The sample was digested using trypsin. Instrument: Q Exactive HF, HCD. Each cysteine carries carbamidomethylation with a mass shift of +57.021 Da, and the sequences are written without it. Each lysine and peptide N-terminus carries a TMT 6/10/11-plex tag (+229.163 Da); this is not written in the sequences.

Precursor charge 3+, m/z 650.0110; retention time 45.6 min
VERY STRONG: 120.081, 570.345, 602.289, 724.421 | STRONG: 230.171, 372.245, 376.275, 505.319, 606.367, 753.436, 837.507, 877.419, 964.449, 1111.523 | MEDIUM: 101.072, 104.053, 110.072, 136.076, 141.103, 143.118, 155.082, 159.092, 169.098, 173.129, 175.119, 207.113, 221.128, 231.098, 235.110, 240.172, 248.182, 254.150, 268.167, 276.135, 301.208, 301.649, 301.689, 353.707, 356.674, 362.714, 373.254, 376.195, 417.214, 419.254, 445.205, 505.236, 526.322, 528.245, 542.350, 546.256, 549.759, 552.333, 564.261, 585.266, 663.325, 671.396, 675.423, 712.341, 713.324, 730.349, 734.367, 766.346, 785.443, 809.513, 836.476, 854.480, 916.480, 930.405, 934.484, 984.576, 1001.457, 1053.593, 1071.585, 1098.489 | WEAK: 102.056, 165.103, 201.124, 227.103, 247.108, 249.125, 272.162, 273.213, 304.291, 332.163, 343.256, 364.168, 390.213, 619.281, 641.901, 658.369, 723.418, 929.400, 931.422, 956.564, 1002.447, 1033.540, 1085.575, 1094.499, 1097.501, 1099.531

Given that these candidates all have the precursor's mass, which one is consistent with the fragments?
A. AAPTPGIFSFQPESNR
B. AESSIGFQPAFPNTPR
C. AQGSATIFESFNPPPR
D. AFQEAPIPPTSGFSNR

AAPTPGIFSFQPESNR, labeled A. b and y ions matched in the spectrum: 15 for A, 2 for B, 2 for C and 3 for D.

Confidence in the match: near certain
Peak labels: 101.07 = Q immonium; 102.06 = E immonium; 120.08 = F immonium; 141.10 = AP-CO internal; 155.08 = PG internal; 169.10 = AP internal; 175.12 = y1; 227.10 = PE internal; 230.17 = whole tag; 268.17 = PGI internal; 273.21 = a1; 276.14 = FQ internal; 301.21 = b1; 301.65 = y5^2; 356.67 = y6-H2O^2; 372.25 = b2; 376.20 = y3; 505.24 = y4; 542.35 = a4; 552.33 = b4-H2O; 570.35 = b4; 585.27 = y5-NH3; 602.29 = y5; 712.34 = y6-H2O; 713.32 = y6-NH3; 724.42 = b6; 730.35 = y6; 809.51 = a7; 837.51 = b7; 877.42 = y7; 964.45 = y8; 984.58 = b8; 1053.59 = b9-H2O; 1094.50 = y9-NH3; 1111.52 = y9